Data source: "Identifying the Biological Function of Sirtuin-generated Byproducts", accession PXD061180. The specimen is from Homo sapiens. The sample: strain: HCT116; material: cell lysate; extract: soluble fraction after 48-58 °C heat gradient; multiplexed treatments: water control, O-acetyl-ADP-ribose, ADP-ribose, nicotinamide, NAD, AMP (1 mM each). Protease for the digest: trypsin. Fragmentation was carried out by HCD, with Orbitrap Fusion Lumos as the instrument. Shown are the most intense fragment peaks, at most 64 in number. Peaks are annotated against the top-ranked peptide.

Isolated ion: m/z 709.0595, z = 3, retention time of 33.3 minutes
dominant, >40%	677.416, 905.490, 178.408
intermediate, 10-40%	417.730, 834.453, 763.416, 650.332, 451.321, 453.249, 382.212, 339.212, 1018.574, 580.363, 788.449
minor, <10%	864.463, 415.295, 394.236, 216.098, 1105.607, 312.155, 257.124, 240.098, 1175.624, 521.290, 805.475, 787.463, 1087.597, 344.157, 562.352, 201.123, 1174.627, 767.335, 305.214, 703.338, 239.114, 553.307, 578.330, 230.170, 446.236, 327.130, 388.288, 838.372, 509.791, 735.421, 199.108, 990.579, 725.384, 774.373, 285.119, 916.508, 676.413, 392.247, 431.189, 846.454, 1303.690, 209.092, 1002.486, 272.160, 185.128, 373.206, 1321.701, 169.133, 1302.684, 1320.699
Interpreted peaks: 185.128 = LA internal, 201.123 = LS internal, 216.098 = SQ internal, 257.124 = QQ internal, 272.160 = ALS internal, 305.214 = tag ion, 339.212 = y3 2+, 344.157 = SQQ internal, 392.247 = b1, 394.236 = y4-H2O 2+, 431.189 = SSQQ internal, 451.321 = y1, 521.290 = b2, 562.352 = y2-H2O, 580.363 = y2, 650.332 = b3, 677.416 = y3, 735.421 = a4, 763.416 = b4, 787.463 = y4-H2O, 788.449 = y4-NH3, 805.475 = y4, 834.453 = b5, 905.490 = b6, 916.508 = y5-NH3, 990.579 = a7, 1018.574 = b7, 1087.597 = b8-H2O, 1105.607 = b8, 1174.627 = b9-H2O, 1302.684 = b10-H2O, 1303.690 = b10-H2O isotope, 1320.699 = b10, 1321.701 = b10 isotope
Candidates: {"(+304.21)-SEELAALSSQQPEK(+304.21)": 0.99}
Modifications: a TMTpro tag on the N-terminus and a TMTpro tag on K14; Molecular formula: C79[13C]14H155N19[15N]4O32; Precursor mass error: +0.3 ppm; Bond coverage: 12 of 13; Source protein: NGFI-A-binding protein 1 (NAB1, Q13506); Location: 356-369; Precursor neutral mass: 2124.157 Da; Order not fixed by the main ion series: S9-Q10